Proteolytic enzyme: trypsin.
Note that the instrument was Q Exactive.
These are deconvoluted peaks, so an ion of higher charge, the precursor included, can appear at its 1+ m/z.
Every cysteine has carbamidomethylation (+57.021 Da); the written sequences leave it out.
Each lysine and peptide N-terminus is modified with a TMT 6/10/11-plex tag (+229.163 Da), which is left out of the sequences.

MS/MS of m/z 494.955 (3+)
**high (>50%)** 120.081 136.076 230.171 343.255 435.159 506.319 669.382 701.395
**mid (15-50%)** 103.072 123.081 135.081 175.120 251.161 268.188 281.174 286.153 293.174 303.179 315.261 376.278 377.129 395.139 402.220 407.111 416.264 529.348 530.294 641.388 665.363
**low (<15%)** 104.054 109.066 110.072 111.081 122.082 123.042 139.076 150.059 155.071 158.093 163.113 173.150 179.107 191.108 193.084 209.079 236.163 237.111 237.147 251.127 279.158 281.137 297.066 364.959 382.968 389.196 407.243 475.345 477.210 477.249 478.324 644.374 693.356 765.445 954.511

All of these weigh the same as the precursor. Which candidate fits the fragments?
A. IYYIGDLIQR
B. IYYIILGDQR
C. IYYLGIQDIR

The answer is A. b and y ions matched in the spectrum: 10 for A, 6 for B and 6 for C.

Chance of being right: 99%
Fragment ions:
mz,ion
136.076,imm Y
158.093,y1-17
175.120,y1
230.171,cleaved tag
286.153,y2-17
303.179,y2
315.261,a1
343.255,b1
416.264,y3
478.324,a2
506.319,b2
529.348,y4
641.388,a3
644.374,y5
669.382,b3
701.395,y6
954.511,b6